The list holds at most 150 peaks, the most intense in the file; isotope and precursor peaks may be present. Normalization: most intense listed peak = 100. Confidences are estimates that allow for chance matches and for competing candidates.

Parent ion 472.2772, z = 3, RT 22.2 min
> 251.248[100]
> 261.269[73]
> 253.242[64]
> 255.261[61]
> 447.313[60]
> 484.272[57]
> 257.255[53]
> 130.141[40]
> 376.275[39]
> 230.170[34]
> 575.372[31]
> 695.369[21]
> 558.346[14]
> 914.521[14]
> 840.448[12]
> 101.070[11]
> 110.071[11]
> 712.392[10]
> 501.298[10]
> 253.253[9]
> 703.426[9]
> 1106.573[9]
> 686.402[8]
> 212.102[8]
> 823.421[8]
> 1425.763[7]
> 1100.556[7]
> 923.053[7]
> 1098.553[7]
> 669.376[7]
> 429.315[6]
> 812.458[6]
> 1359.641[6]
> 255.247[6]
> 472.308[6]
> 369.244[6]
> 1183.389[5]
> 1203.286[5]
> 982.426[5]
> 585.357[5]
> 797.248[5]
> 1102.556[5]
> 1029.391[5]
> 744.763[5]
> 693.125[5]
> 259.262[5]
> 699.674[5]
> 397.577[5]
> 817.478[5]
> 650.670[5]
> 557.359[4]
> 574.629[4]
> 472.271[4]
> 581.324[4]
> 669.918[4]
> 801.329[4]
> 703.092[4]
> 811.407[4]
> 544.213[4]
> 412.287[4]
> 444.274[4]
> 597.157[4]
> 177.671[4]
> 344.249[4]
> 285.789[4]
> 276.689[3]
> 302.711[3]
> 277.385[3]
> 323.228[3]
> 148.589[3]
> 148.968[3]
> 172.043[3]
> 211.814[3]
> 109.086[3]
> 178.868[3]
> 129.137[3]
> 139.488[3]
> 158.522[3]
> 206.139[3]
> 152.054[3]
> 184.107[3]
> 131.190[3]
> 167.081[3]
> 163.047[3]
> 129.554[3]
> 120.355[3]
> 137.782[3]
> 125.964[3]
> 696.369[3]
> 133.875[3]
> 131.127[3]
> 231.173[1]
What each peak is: 101.070: immonium Q | 129.137: tag reporter | 130.141: tag reporter | 230.170: tag ion | 231.173: tag ion isotope | 376.275: y1 | 447.313: y2 | 484.272: b2-NH3 | 501.298: b2 | 557.359: y3-H2O | 558.346: y3-NH3 | 575.372: y3 | 581.324: b3-NH3 | 686.402: y4-NH3 | 695.369: b4-NH3 | 696.369: b4-NH3 isotope | 703.426: y4 | 712.392: b4 | 812.458: a5 | 817.478: y5 | 823.421: b5-NH3 | 840.448: b5 | 914.521: y6
Putative peptide: [TMT6plex]-RDPNQQAK[TMT6plex] - confident, 99%
PTMs: a TMT 6/10/11-plex tag on the N-terminus and a TMT 6/10/11-plex tag on K8
Molecular formula: C54[13C]8H105N17[15N]2O18
Calculated mass: 1413.8094 Da
Share of listed intensity explained: 39%
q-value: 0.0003
From protein: Adaptin ear-binding coat-associated protein 1/2 (MGAL_10B057998, A0A8B6GGL2)

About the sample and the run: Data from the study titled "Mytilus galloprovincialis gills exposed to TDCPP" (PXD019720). The sample was sourced from Mytilus galloprovincialis. Recorded for this sample: run type: fraction series; material: gills; mixed conditions: control, solvent control (acetone) and TDCPP 10 µg/L at 7 and 28 days; extract: high pH reversed-phase peptide fraction; fraction: fraction 4. Protease: trypsin. Instrument for these spectra: LTQ Orbitrap Elite.